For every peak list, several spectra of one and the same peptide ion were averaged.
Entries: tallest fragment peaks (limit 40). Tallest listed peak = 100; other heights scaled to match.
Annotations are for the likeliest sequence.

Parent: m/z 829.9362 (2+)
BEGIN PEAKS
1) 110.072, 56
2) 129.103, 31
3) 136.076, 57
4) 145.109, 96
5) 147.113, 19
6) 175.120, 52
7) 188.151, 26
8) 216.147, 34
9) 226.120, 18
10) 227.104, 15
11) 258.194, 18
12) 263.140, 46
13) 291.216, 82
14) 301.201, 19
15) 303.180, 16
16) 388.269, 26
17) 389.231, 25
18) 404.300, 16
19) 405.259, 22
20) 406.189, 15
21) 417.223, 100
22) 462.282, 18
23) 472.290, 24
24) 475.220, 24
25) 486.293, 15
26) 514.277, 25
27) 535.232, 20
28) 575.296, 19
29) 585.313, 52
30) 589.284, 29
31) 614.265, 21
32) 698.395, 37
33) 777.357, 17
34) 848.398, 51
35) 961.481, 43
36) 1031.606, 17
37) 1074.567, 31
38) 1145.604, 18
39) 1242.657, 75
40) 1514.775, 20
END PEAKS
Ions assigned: 175.120 -> y1+, 406.189 -> y3+, 535.232 -> y4+, 777.357 -> y6+, 848.398 -> y7+, 961.481 -> y8+, 1074.567 -> y9+, 1145.604 -> y10+, 1242.657 -> y11+, 216.147 -> b1+, 303.180 -> b2+, 417.223 -> b3+, 514.277 -> b4+, 585.313 -> b5+, 698.395 -> b6+, 188.151 -> a1+, 389.231 -> a3+, 145.109 -> cleaved tag
Call: [+144.1021]-ASNPALIALEEC[+57.0215]AR
Confidence: near certain, 99%
Mods: an iTRAQ 4-plex tag on the N-terminus and carbamidomethylation on C12
Formula: C67[13C]3H119N20[15N]O23S
Calculated monoisotopic mass: 1657.8579 Da
Explained intensity: 54%
Bonds covered: 11 of 13
Residues whose order the peaks leave open: L9-E10, C12-A13

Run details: The sample analysed here came from Plasmodium falciparum. Fragmentation mode: HCD.